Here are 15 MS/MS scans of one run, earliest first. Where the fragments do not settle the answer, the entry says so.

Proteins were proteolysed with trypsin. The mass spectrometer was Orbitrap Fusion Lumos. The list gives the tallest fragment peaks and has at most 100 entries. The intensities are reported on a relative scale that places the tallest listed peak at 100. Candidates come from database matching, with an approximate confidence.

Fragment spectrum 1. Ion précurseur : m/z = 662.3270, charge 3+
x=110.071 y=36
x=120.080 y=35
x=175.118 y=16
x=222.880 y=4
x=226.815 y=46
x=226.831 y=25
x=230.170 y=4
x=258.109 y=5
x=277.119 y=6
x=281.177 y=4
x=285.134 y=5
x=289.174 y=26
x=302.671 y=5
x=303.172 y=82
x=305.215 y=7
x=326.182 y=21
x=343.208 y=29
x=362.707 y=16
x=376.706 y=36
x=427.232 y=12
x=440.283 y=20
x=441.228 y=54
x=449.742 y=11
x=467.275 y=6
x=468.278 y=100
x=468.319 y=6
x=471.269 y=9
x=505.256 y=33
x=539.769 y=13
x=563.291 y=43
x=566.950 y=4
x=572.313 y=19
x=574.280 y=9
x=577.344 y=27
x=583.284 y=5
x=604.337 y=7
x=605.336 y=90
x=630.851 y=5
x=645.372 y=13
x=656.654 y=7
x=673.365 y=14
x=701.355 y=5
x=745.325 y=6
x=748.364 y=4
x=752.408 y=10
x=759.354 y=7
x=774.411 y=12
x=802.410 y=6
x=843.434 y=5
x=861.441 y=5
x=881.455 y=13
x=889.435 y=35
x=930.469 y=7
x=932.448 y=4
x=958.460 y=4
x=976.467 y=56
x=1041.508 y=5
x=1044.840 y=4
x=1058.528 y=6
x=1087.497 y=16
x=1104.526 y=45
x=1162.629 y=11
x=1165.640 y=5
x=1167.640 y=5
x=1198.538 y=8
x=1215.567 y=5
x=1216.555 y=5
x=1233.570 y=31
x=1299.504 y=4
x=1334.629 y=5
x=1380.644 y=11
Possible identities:
1. (tmtpro)-YHFEQS(fo)STTTQPAR (prob. 45%)
2. (tmtpro)-YHFEQSS(fo)TTTQPAR (prob. 30%)
3. (tmtpro)-YHFEQSST(fo)TTQPAR (prob. 10%)
4. none of these (prob. 15%)
Same sequence; the site is what is uncertain.
Identified fragments (top candidate):
- b_1, 468.278
- b_2, 605.336
- b_2^2, 303.172
- y_9, 976.467
- b_4^2, 441.228
- y_10, 1104.526
- b_3^2, 376.706
- immonium H, 110.071
- immonium F, 120.080
- b_5^2, 505.256
- y_11, 1233.570
- y_3, 343.208
- a_2, 577.344
- y_3-17, 326.182
- a_1, 440.283
- y_5, 572.313
- y_1, 175.118
- y_10-17, 1087.497
- y_6, 673.365
- b_4, 881.455
- y_7, 774.411
- y_12, 1380.644
- b_3, 752.408
- y_4, 471.269
- whole tag, 305.215
- y_13^2, 759.354
- parent-17^3, 656.654
- internal FE, 277.119
- y_11-17, 1216.555
- y_8-18, 843.434
- y_11-18, 1215.567
- y_8, 861.441
- internal HF, 285.134
- internal EQ, 258.109
- y_9-18, 958.460

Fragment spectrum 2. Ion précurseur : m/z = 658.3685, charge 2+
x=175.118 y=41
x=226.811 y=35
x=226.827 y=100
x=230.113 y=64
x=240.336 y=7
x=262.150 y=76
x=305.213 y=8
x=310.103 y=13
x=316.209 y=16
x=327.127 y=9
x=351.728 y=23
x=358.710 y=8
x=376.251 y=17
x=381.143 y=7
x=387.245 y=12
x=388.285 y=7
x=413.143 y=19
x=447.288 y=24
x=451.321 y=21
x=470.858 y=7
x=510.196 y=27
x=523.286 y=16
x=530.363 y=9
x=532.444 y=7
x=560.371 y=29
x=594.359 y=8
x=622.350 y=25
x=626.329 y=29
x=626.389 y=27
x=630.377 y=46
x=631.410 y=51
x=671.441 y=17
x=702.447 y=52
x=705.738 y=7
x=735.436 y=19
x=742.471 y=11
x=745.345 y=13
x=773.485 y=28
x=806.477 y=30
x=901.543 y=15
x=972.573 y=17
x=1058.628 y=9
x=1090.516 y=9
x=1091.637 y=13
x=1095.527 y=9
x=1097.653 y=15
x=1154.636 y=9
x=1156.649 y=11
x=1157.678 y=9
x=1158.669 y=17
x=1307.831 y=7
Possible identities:
1. (tmtpro)-AAIAAAQANPN (prob. 99%)
Identified fragments:
- y_2, 230.113
- b_5, 702.447
- b_4, 631.410
- b_3, 560.371
- b_6, 773.485
- b_2, 447.288
- b_1, 376.251
- b_8, 972.573
- b_7, 901.543
- y_3-17, 327.127
- whole tag, 305.213

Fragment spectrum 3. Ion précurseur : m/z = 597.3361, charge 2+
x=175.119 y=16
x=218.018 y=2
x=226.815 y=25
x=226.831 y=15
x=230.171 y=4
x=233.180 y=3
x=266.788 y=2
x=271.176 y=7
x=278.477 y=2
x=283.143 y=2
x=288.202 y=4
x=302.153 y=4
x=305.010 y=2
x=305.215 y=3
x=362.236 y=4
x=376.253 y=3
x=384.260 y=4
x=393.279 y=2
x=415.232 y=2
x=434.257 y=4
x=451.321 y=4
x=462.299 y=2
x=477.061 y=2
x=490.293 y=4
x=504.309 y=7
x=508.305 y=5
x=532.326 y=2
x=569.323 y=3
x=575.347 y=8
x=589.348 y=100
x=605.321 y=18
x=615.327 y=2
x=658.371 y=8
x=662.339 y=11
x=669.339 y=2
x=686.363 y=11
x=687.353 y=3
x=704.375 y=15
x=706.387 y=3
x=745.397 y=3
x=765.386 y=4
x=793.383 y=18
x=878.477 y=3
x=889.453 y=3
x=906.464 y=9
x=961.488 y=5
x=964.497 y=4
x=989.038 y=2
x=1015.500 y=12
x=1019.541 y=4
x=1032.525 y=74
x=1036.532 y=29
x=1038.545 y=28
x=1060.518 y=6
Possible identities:
1. (tmtpro)-GQN(deam)GMLLR (prob. 99%)
Identified fragments:
- y_5, 589.348
- b_3, 605.321
- b_5, 793.383
- y_1, 175.119
- y_6, 704.375
- b_4, 662.339
- b_6, 906.464
- y_2-17, 271.176
- b_2, 490.293
- b_1, 362.236
- b_7, 1019.541
- y_3-17, 384.260
- a_5, 765.386
- internal GML, 302.153
- y_2, 288.202
- y_6-17, 687.353
- whole tag, 305.215
- y_4, 532.326
- a_2, 462.299

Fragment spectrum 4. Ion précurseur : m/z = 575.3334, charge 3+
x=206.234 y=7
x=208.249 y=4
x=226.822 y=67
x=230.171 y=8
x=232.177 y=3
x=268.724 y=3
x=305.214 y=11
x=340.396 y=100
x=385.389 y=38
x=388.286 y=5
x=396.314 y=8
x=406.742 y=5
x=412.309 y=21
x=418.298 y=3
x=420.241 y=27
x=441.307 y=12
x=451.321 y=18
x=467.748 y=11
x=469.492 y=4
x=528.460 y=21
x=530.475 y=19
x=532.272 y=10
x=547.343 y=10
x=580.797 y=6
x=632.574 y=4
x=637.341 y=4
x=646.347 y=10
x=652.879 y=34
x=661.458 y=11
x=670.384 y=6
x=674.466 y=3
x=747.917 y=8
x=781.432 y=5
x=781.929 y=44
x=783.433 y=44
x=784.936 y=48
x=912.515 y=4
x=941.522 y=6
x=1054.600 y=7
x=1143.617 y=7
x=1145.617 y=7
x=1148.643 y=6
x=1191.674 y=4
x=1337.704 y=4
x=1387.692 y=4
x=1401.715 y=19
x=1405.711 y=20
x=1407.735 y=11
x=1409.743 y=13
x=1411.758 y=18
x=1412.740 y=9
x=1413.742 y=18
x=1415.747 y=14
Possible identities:
1. (tmtpro)-DIHLEEPIK(tmtpro) plus a sodium ion in place of a proton (+21.982 Da), site not determined (prob. 90%)
Identified fragments:
- y_8^2, 652.879
- b_1, 420.241
- y_1, 451.321
- y_3, 661.458
- whole tag, 305.214
- b_6^2, 532.272
- y_6, 1054.600
- b_3, 670.384
- b_7^2, 580.797
- y_5, 941.522
- y_4^2, 406.742
- b_5, 912.515
- y_7, 1191.674
- b_8^2, 637.341

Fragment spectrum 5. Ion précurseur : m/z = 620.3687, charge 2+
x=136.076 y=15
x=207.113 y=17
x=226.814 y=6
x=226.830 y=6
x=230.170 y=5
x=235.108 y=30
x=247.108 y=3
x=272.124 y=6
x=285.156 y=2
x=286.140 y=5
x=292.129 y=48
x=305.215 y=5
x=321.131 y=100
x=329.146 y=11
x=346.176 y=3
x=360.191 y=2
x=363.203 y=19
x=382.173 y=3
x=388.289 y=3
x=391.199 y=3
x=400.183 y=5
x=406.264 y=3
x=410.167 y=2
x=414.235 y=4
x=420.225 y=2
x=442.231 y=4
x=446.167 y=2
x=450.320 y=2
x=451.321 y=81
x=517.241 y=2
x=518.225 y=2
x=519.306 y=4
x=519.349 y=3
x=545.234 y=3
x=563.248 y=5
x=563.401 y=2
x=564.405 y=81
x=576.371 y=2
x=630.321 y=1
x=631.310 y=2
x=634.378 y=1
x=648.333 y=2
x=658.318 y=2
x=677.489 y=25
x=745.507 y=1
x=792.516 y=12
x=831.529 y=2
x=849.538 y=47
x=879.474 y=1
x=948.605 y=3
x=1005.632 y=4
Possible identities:
1. YAGVGDIIK(tmtpro) (prob. 99%)
Identified fragments:
- y_2, 564.405
- y_1, 451.321
- b_3, 292.129
- y_5, 849.538
- b_2, 235.108
- y_3, 677.489
- a_4, 363.203
- a_2, 207.113
- immonium Y, 136.076
- y_4, 792.516
- internal GVGD, 329.146
- internal VGD, 272.124
- b_6, 563.248
- whole tag, 305.215
- internal GDI, 286.140
- y_7, 1005.632
- b_4, 391.199
- b_6-18, 545.234
- y_6, 948.605
- internal AGVG, 285.156
- b_7-18, 658.318
- y_5-18, 831.529

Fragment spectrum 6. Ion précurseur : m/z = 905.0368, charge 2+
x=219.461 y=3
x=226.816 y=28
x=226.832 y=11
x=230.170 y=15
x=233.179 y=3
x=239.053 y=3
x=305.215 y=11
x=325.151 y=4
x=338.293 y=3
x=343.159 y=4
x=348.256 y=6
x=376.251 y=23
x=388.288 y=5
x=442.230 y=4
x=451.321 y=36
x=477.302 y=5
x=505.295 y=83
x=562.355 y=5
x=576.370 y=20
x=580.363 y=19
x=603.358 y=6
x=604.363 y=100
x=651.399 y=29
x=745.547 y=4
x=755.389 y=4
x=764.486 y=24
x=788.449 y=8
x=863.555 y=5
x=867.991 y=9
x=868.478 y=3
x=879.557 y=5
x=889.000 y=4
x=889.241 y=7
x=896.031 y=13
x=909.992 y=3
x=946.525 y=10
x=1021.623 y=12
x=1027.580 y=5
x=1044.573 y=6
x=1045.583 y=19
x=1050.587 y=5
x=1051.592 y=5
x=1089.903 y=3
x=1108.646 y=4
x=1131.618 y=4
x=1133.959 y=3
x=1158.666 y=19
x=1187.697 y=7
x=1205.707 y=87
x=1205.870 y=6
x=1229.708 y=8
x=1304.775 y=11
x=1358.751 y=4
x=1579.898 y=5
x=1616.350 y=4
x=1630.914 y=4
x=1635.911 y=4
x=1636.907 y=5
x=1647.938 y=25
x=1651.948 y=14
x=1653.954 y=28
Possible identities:
1. (tmtpro)-AEVPSGTVLAEK(tmtpro) (prob. 99%)
Identified fragments:
- b_3, 604.363
- y_9, 1205.707
- b_2, 505.295
- y_1, 451.321
- y_3, 651.399
- y_4, 764.486
- b_1, 376.251
- a_3, 576.370
- y_2, 580.363
- b_8, 1045.583
- b_9, 1158.666
- parent-18^2, 896.031
- y_7, 1021.623
- whole tag, 305.215
- y_10, 1304.775
- b_7, 946.525
- b_10, 1229.708
- b_5, 788.449
- y_9-18, 1187.697
- a_1, 348.256
- y_9^2, 603.358
- y_5, 863.555
- a_2, 477.302
- y_2-18, 562.355
- b_8-18, 1027.580
- y_8, 1108.646
- internal PSGTV, 442.230
- internal PSGT, 343.159
- b_11, 1358.751

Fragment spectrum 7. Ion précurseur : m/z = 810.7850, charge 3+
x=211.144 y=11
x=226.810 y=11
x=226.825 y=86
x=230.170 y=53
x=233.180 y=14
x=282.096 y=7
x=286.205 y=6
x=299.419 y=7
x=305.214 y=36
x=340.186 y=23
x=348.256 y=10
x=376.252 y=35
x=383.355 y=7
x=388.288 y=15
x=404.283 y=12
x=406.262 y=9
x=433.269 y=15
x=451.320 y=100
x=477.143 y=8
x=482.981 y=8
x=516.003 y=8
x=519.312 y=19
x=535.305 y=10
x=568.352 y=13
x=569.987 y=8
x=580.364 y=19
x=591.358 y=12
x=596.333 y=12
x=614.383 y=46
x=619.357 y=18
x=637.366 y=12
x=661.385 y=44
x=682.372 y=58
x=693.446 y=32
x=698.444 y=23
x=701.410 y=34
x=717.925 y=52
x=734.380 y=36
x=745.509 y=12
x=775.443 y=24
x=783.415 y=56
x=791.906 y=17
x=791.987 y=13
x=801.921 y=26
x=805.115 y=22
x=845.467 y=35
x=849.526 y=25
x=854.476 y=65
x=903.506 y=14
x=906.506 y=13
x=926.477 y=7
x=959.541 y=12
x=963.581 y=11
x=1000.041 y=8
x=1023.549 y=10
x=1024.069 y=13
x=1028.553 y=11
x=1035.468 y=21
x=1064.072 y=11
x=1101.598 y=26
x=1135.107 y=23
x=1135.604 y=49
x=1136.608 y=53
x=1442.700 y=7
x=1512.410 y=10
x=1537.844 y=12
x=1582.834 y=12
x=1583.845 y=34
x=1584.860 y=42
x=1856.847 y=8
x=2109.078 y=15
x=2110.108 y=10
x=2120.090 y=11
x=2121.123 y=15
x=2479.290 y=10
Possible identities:
1. (tmtpro)-AGWN(deam)DADK(tmtpro)NGVLEK(tmtpro) (prob. 99%)
Identified fragments:
- y_1, 451.320
- whole tag, 305.214
- b_4, 734.380
- b_1, 376.252
- y_3, 693.446
- y_5, 849.526
- y_7^2, 698.444
- parent-17^3, 805.115
- b_7, 1035.468
- y_2, 580.364
- b_3, 619.357
- b_2, 433.269
- y_11^2, 906.506
- a_3, 591.358
- y_6, 963.581
- a_1, 348.256

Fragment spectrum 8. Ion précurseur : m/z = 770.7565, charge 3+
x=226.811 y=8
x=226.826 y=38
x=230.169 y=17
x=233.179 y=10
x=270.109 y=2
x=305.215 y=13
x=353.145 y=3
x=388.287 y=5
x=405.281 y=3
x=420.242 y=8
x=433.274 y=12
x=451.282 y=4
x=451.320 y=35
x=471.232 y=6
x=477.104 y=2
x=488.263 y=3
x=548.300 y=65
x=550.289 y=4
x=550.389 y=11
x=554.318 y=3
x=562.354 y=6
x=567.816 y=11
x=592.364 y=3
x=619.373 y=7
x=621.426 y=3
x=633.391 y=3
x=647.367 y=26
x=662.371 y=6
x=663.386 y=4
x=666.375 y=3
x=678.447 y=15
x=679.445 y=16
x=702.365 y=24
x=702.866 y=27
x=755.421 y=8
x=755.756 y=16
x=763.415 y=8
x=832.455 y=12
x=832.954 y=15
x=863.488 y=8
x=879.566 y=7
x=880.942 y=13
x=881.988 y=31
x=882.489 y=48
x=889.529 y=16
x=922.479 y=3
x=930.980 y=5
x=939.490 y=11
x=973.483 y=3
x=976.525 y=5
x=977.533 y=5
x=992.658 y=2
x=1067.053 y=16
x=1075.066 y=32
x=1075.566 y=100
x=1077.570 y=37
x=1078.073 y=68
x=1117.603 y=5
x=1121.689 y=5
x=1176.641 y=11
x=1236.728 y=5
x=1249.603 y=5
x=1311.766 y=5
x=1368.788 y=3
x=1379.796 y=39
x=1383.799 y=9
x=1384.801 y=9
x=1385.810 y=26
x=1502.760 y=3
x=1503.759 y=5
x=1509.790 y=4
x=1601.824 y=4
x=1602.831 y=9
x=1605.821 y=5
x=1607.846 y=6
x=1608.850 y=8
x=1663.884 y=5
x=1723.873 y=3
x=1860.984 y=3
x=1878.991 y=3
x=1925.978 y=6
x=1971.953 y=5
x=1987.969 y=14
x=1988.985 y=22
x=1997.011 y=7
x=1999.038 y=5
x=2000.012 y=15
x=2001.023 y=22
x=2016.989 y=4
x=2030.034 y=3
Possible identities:
1. (tmtpro)-QDVPSFRPGDT(fo)VEVK(tmtpro) (prob. 85%)
2. none of these (prob. 15%)
Identified fragments:
- b_2, 548.300
- y_13^2+i, 882.489
- y_1, 451.320
- y_13^2, 881.988
- b_10^2+i, 702.866
- b_3, 647.367
- b_10^2, 702.365
- y_5-18, 889.529
- y_12^2+i, 832.954
- whole tag, 305.215
- b_13^2, 880.942
- b_1, 433.274
- y_12^2, 832.455
- y_8, 1176.641
- y_2, 550.389
- b_7^2, 567.816
- a_3, 619.373
- y_14-17^2, 930.980
- b_7-17, 1117.603
- y_12, 1663.884
- a_1, 405.281
- internal PSFR, 488.263
- internal PGD, 270.109

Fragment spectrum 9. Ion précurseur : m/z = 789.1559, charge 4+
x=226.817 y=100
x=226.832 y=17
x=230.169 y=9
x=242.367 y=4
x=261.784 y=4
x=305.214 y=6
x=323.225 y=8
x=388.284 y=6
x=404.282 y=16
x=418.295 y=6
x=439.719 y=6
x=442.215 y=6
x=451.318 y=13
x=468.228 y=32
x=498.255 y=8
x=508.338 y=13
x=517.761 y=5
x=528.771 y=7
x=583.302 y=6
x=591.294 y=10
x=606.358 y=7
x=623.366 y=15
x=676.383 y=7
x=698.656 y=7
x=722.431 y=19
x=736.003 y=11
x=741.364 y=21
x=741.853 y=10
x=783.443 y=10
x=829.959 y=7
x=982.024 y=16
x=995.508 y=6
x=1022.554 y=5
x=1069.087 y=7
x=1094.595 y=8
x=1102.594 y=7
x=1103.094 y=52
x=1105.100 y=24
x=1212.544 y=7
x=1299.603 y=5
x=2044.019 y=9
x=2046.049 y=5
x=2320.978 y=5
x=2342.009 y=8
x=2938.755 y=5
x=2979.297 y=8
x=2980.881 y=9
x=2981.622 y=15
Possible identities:
1. (tmtpro)-YDSAHGVFNADVSTEGHNLIVN(deam)GK(tmtpro) (prob. 90%)
Identified fragments:
- b_6^2, 468.228
- b_4, 741.364
- y_4, 722.431
- y_3, 623.366
- y_2, 508.338
- y_1, 451.318
- b_18^3, 736.003
- b_8^2, 591.294
- whole tag, 305.214
- b_2, 583.302
- b_5^2, 439.719
- b_7^2, 517.761

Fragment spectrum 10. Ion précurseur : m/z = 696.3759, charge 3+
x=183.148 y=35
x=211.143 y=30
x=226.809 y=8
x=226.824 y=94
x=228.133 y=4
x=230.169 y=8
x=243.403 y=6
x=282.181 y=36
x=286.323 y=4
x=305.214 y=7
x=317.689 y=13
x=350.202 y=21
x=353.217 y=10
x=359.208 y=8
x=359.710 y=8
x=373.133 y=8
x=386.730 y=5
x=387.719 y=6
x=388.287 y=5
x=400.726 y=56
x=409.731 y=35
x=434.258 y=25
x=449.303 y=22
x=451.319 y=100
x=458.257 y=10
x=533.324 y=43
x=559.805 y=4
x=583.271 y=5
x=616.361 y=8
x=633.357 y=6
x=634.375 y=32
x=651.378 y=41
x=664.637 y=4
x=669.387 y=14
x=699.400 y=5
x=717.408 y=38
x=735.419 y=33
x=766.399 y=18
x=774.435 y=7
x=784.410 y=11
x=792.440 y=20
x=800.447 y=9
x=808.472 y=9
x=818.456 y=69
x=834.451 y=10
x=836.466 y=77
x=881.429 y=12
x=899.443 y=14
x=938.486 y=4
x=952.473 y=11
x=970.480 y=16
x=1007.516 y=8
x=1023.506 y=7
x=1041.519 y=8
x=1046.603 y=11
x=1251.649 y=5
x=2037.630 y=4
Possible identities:
1. (tmtpro)-EVTTTPLAADDW(diox)K(tmtpro) (prob. 90%)
Identified fragments:
- y_1, 451.319
- b_5, 836.466
- b_5-18, 818.456
- b_2, 533.324
- y_2-18, 651.378
- b_4-18, 717.408
- internal PLA, 282.181
- internal PL-28, 183.148
- b_4, 735.419
- b_3, 634.375
- internal PL, 211.143
- b_1, 434.258
- y_3-18, 766.399
- y_5, 970.480
- y_4, 899.443
- y_2, 669.387
- y_4-18, 881.429
- b_7, 1046.603
- y_3, 784.410
- y_5-18, 952.473
- internal PLAA, 353.217
- a_5, 808.472
- y_6, 1041.519
- b_3-18, 616.361
- internal AADD, 373.133
- y_6-18, 1023.506
- whole tag, 305.214
- internal PLAADD, 583.271
- y_8, 1251.649

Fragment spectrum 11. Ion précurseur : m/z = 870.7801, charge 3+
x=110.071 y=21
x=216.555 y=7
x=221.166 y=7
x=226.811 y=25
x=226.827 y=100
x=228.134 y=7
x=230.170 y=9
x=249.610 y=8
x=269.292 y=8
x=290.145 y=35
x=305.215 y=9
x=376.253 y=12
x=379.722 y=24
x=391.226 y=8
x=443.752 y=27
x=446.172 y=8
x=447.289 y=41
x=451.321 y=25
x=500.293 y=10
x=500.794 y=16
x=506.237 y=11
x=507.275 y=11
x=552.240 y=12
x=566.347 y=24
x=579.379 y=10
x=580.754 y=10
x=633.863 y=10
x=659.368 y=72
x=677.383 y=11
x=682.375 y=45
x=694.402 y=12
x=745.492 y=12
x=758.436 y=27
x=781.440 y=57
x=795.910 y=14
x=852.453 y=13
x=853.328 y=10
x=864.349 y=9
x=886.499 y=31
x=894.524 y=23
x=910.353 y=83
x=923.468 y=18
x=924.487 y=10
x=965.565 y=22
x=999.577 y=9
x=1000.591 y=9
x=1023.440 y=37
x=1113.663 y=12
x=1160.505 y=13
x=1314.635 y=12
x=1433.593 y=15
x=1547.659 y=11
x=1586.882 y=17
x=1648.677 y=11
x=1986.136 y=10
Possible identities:
1. (tmtpro)-AAPDVQLLMNDSQNDQS(fo)K(tmtpro) (prob. 90%)
Identified fragments:
- b_4, 659.368
- b_2, 447.289
- b_6, 886.499
- b_5, 758.436
- y_1, 451.321
- y_2, 566.347
- y_5, 923.468
- b_1, 376.253
- y_3, 694.402
- y_3-17, 677.383
- whole tag, 305.215
- b_7, 999.577

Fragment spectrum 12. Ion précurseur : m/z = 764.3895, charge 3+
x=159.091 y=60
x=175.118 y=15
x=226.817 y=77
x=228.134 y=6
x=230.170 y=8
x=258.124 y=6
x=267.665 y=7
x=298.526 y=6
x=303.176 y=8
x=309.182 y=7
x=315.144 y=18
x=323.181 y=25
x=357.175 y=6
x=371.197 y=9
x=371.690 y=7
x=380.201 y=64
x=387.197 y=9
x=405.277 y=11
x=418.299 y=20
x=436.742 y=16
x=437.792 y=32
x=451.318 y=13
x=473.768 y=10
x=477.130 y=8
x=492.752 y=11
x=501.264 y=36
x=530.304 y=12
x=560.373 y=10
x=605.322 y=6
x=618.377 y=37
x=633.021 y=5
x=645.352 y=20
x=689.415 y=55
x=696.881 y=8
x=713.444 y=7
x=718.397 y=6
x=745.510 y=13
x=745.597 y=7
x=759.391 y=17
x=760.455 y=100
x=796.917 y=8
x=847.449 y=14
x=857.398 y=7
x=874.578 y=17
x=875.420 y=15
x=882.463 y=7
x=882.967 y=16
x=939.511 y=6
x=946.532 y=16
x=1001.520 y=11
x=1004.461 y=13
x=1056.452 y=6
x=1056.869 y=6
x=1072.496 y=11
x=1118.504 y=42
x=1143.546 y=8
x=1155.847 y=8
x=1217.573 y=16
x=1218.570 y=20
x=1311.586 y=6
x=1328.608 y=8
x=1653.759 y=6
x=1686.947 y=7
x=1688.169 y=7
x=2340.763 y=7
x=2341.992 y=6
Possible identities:
1. (tmtpro)-IAEAAWQVNES(fo)TENIGAR (prob. 50%)
2. (tmtpro)-IAEAAWQVNEST(fo)ENIGAR (prob. 35%)
Same sequence; the site is what is uncertain.
Identified fragments (top candidate):
- b_5, 760.455
- immonium W, 159.091
- b_4, 689.415
- y_10, 1118.504
- b_3, 618.377
- y_11+i, 1218.570
- b_1, 418.299
- b_6, 946.532
- y_11, 1217.573
- y_1, 175.118
- y_8, 875.420
- y_9, 1004.461
- y_5, 530.304
- y_12-17, 1328.608
- y_3, 303.176
- internal ENI, 357.175

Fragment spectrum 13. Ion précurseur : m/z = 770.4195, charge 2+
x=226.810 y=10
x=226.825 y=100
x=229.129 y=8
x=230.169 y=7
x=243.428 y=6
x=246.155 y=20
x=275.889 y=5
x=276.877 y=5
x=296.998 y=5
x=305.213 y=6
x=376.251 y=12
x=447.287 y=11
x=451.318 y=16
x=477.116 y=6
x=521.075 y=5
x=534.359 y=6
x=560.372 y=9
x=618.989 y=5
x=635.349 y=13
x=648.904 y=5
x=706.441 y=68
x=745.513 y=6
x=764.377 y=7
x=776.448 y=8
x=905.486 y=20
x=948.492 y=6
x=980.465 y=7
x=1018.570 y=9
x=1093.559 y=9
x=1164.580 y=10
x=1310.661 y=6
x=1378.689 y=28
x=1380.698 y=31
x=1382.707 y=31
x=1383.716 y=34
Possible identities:
1. (tmtpro)-AALSEELFQ(deam)AR (prob. 98%)
Identified fragments:
- y_2, 246.155
- b_6, 905.486
- y_5, 635.349
- b_1, 376.251
- b_2, 447.287
- y_10, 1164.580
- b_7, 1018.570
- b_3, 560.372
- b_5, 776.448
- y_2-17, 229.129
- y_8, 980.465
- whole tag, 305.213

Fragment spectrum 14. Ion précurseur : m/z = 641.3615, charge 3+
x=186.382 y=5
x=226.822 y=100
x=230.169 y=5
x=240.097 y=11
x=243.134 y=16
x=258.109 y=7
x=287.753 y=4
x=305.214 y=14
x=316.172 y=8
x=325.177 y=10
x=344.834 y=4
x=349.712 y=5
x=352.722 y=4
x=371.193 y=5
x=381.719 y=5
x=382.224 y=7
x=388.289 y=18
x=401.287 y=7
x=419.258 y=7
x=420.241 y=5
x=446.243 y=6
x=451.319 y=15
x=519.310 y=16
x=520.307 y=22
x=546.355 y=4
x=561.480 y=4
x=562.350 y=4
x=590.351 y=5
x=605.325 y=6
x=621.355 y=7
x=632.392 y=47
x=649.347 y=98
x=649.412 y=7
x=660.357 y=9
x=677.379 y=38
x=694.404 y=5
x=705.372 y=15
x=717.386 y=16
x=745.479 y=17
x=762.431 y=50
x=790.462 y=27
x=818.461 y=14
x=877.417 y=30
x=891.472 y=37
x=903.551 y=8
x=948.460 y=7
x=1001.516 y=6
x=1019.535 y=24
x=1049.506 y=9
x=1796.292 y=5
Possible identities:
1. (tmtpro)-NTELEQLIN(-nh3)EK(tmtpro) (prob. 75%)
2. none of these (prob. 25%)
Identified fragments:
- b_3, 649.347
- b_4, 762.431
- y_3, 677.379
- b_5, 891.472
- y_4, 790.462
- b_6, 1019.535
- b_2, 520.307
- internal EL, 243.134
- y_1, 451.319
- whole tag, 305.214
- internal EQ-18, 240.097
- y_3-17, 660.357
- y_5, 903.551
- a_3, 621.355
- b_1, 419.258
- internal EQ, 258.109
- b_6-18, 1001.516
- internal LEQ, 371.193
- y_2-18, 562.350

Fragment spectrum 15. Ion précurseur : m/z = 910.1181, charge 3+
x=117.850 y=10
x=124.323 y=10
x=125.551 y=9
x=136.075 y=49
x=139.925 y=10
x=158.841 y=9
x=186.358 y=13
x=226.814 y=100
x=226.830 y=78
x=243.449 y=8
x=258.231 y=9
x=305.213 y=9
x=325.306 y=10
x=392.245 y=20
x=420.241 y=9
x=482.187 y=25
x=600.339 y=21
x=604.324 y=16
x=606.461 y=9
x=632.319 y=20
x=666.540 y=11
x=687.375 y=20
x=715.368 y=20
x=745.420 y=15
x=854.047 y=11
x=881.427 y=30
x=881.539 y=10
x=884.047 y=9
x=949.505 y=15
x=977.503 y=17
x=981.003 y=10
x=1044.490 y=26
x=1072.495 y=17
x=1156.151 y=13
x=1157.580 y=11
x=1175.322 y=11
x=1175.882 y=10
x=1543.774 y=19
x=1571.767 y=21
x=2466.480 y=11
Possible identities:
1. (tmtpro)-SPDYNYLPGPDDIYVS(fo)PSQIR (prob. 35%)
2. none of these (prob. 65%)
Identified fragments:
- immonium Y, 136.075
- b_5, 881.427
- b_6, 1044.490
- internal PGPDD, 482.187
- y_5, 600.339
- y_14, 1571.767
- y_6, 715.368
- b_1, 392.245
- y_8, 977.503
- b_3, 604.324
- b_7, 1157.580
- whole tag, 305.213